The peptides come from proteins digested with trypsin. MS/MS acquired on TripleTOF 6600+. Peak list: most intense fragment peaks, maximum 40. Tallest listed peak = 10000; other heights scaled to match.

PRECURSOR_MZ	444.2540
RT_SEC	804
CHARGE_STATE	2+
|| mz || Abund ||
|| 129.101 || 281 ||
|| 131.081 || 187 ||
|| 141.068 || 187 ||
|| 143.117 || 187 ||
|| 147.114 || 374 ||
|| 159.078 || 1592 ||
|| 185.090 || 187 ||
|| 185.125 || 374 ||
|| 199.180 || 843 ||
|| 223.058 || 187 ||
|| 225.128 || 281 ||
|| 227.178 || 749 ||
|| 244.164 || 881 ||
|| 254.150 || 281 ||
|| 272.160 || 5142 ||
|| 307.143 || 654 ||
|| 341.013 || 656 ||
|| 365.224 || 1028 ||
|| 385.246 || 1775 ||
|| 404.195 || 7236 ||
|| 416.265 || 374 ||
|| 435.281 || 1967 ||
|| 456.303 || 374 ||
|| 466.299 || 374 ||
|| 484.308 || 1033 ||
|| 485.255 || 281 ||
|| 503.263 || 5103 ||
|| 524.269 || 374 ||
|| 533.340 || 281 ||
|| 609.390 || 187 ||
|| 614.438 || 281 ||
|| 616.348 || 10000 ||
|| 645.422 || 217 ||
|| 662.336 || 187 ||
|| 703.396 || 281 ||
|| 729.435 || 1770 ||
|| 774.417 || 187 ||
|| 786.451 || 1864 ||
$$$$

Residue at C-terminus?
K, that is, lysine.

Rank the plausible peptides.
TGILVPC(cam)K - almost certain

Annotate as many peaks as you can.
147.114 y1 | 307.143 y2 | 404.195 y3 | 503.263 y4 | 616.348 y5 | 729.435 y6 | 365.224 y6(2+) | 786.451 y7 | 159.078 b2 | 272.160 b3 | 385.246 b4 | 484.308 b5 | 129.101 y1-18 | 485.255 y4-18 | 141.068 b2-18 | 254.150 b3-18 | 466.299 b5-18 | 131.081 a2 | 244.164 a3